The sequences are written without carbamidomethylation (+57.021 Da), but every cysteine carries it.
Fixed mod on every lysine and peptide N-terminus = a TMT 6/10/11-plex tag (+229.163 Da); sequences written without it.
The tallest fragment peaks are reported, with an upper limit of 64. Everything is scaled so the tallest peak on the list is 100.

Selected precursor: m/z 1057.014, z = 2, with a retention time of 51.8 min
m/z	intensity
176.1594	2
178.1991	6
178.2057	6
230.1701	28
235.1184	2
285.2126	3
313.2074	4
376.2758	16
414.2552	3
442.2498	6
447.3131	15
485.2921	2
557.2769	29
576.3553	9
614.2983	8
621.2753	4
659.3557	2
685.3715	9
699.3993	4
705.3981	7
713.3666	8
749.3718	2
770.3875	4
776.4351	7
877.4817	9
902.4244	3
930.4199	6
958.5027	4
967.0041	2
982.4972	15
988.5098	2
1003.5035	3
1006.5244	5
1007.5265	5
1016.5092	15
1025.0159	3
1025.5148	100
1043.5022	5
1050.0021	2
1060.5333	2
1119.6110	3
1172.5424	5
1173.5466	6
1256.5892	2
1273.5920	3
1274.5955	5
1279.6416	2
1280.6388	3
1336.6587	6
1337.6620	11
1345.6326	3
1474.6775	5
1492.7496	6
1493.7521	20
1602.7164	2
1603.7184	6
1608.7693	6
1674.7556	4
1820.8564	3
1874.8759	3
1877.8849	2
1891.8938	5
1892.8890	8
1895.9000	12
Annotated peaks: 376.2758: y1, 447.3131: y2, 576.3553: y3, 705.3981: y4, 776.4351: y5, 877.4817: y6, 1006.5244: y7, 1119.6110: y8, 1279.6416: y9, 1336.6587: y10, 1492.7496: y12, 621.2753: b3, 988.5098: y7-H2O, 442.2498: b2-CH4SO, 557.2769: b3-CH4SO, 614.2983: b4-CH4SO, 713.3666: b5-CH4SO, 770.3875: b6-CH4SO, 930.4199: b7-CH4SO, 1043.5022: b8-CH4SO, 1172.5424: b9-CH4SO, 1273.5920: b10-CH4SO, 1602.7164: b13-CH4SO, 1025.0159: prec-CH4SO^2, 230.1701: whole tag, 1007.5265: y7 13C, 1173.5466: b9-CH4SO 13C, 1280.6388: y9 13C
Peptide call: M[Oxidation]EDGVGCLETAEEAK 99%
Modifications: oxidation on M1
Molecular formula: C81[13C]8H147N19[15N]2O33S2
Intensity explained: 43%
Taxon: Mus musculus
Observed mass: 2112.013 Da

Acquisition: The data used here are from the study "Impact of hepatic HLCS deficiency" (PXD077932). The sample comes from Mus musculus. Sample details: run type: fraction series; material: liver; genotype: Hlcs floxed; time: 24 h fasted; tmt mix: eGFP-injected control and iCre-injected Hlcs liver knockout; fraction: 4. Proteins were cut into peptides with trypsin. Acquisition: HCD on Orbitrap Fusion Lumos.